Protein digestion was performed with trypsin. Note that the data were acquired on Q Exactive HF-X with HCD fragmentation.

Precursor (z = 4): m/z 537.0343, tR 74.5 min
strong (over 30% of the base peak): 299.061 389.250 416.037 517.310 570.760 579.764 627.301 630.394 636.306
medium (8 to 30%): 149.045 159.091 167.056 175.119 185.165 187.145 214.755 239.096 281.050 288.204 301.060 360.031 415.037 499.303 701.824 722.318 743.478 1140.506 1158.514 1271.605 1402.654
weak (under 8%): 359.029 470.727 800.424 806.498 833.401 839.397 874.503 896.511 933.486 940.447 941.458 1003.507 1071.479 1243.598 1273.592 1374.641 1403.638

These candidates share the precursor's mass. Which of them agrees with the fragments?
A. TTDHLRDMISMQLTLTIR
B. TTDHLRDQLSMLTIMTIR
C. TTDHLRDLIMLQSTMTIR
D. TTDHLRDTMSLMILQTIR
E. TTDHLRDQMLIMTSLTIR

Option D, TTDHLRDTMSLMILQTIR.

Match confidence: 0.99
Labelled peaks:
ion	m/z
y_4	517.310
y_5	630.394
b_10^2	579.764
b_10-H2O^2	570.760
b_11-H2O^2	627.301
y_3	389.250
b_11^2	636.306
y_1	175.119
b_11	1271.605
y_6	743.478
b_12^2	701.824
y_4-H2O	499.303
b_12	1402.654
b_10	1158.514
b_10-H2O	1140.506
y_2	288.204
b_8^2	470.727
b_9	1071.479
b_8	940.447
b_7	839.397